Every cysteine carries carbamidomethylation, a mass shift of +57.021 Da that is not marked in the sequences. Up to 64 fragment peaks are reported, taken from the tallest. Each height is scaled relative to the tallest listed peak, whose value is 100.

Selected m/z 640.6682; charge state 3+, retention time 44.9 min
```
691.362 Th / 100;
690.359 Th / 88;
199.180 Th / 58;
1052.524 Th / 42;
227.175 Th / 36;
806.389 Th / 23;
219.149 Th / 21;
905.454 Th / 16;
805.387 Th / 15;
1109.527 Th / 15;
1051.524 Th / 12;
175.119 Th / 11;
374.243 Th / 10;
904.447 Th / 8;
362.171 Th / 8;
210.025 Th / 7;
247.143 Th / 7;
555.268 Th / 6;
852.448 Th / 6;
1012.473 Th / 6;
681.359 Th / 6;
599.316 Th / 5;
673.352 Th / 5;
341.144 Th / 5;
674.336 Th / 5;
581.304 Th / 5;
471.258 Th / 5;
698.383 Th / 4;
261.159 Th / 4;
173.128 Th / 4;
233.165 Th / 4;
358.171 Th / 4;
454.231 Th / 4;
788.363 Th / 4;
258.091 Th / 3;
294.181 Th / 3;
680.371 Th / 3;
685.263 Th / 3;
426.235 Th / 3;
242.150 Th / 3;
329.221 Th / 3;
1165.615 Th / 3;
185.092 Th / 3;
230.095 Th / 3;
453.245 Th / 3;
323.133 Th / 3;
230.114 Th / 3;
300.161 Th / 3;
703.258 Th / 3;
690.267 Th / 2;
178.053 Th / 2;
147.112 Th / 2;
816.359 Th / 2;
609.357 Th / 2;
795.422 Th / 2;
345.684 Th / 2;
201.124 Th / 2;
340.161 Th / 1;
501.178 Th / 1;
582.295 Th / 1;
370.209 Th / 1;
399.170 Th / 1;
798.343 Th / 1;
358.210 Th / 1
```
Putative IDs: {"QTQIQVLPCGGETTLFK": "99%"}
PTMs: only the fixed ones
Formula: C84H138N22O27S
Theoretical neutral mass: 1918.9822 Da
Precursor error: +0.3 ppm
Cleavages seen: 12 of 16
Source protein: Gelsolin (LOC106584171, A0A1S3PAL0)
Organism: Salmo salar
Measured neutral mass: 1918.983 Da
Assigned peaks:
```
691.362 Th / 100 unknown;
690.359 Th / 88 unknown;
199.180 Th / 58 unknown;
1052.524 Th / 42 unknown;
227.175 Th / 36 unknown;
806.389 Th / 23 unknown;
219.149 Th / 21 unknown;
905.454 Th / 16 unknown;
805.387 Th / 15 unknown;
1109.527 Th / 15 y10;
1051.524 Th / 12 b9-NH3;
175.119 Th / 11 unknown;
374.243 Th / 10 unknown;
904.447 Th / 8 unknown;
362.171 Th / 8 unknown;
210.025 Th / 7 unknown;
247.143 Th / 7 unknown;
555.268 Th / 6 y10 2+;
852.448 Th / 6 y8;
1012.473 Th / 6 y9;
681.359 Th / 6 b6-NH3;
599.316 Th / 5 b5;
673.352 Th / 5 unknown;
341.144 Th / 5 b3-NH3;
674.336 Th / 5 unknown;
581.304 Th / 5 b5-H2O;
471.258 Th / 5 b4;
698.383 Th / 4 b6;
261.159 Th / 4 unknown;
173.128 Th / 4 unknown;
233.165 Th / 4 unknown;
358.171 Th / 4 b3;
454.231 Th / 4 b4-NH3;
788.363 Th / 4 unknown;
258.091 Th / 3 unknown;
294.181 Th / 3 y2;
680.371 Th / 3 b6-H2O;
685.263 Th / 3 unknown;
426.235 Th / 3 unknown;
242.150 Th / 3 unknown;
329.221 Th / 3 unknown;
1165.615 Th / 3 unknown;
185.092 Th / 3 unknown;
230.095 Th / 3 unknown;
453.245 Th / 3 b4-H2O;
323.133 Th / 3 unknown;
230.114 Th / 3 b2;
300.161 Th / 3 unknown;
703.258 Th / 3 unknown;
690.267 Th / 2 unknown;
178.053 Th / 2 unknown;
147.112 Th / 2 y1;
816.359 Th / 2 unknown;
609.357 Th / 2 y5;
795.422 Th / 2 y7;
345.684 Th / 2 unknown;
201.124 Th / 2 unknown;
340.161 Th / 1 b3-H2O;
501.178 Th / 1 unknown;
582.295 Th / 1 b5-NH3;
370.209 Th / 1 unknown;
399.170 Th / 1 unknown;
798.343 Th / 1 unknown;
358.210 Th / 1 unknown
```

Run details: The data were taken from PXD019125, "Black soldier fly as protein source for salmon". The analysed material came from Salmo salar. Proteolysis: trypsin. Note that the data were acquired on Q Exactive with HCD fragmentation.